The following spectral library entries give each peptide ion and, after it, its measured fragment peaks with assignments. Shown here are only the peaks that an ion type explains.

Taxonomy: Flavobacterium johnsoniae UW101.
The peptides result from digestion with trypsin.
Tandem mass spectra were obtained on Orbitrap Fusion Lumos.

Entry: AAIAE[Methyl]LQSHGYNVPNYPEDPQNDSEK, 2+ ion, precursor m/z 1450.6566
226.117	5	int PQ
256.164	5	b3
327.200	4	b4
328.184	2	int IAE[Methyl]
340.159	3	int PQN
342.127	3	int PED
363.185	8	y3
399.221	2	int AIAE[Methyl]
442.263	4	a5
455.185	10	int DPQN
470.258	9	b5
478.211	6	y4
575.227	2	y5-NH3
583.341	5	b6
592.253	13	y5
671.259	5	int PQNDSE
716.284	5	int PNYPED
720.312	3	y6
798.431	3	b8
799.353	8	y7-H2O
817.364	100	y7
907.494	4	a9
917.478	5	b9-H2O
932.390	7	y8
935.487	5	b9
992.510	8	b10
1127.573	5	a11
1140.474	3	y10-H2O
1141.464	4	y10-NH3
1155.573	9	b11
1158.483	27	y10
1241.618	3	a12
1269.614	25	b12
1321.544	5	y11
1340.687	8	a13
1351.665	3	b13-NH3
1368.681	28	b13
1515.621	5	y13-NH3
1532.639	18	y13
1579.774	4	b15
1742.836	4	b16
ID confidence: 90%

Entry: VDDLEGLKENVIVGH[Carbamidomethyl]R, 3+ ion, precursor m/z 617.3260
175.118	23	y1
186.123	6	int NV-CO
187.107	19	a2
201.122	17	int DL-CO
214.117	6	int NV
215.102	24	b2
229.117	8	int DL
231.060	7	int DD
258.145	6	int KE
299.207	7	int GLK
330.128	55	b3
369.197	13	y2
426.219	57	y3
471.256	9	int KENV
473.185	6	int DDLE
508.262	7	y4-NH3
525.287	100	y4
554.812	15	y9^2
631.354	6	y11-NH3^2
638.370	54	y5
639.865	33	y11^2
695.382	12	y12-H2O^2
695.880	16	y12-H2O^2 M+1
704.388	17	y12^2
704.886	17	y12^2 M+1
737.437	16	y6
760.930	11	y13^2
761.429	17	y13^2 M+1
809.930	10	y14-NH3^2
818.441	21	y14^2
851.480	27	y7
866.946	7	y15-H2O^2
867.447	9	y15-NH3^2
875.953	37	y15^2
963.495	8	y8-NH3
980.523	36	y8
999.494	8	b9
1095.526	16	b10-H2O
1108.619	23	y9
1113.536	30	b10
1212.605	18	b11
1278.717	7	y11
1279.721	8	y11 M+1
ID confidence: 90%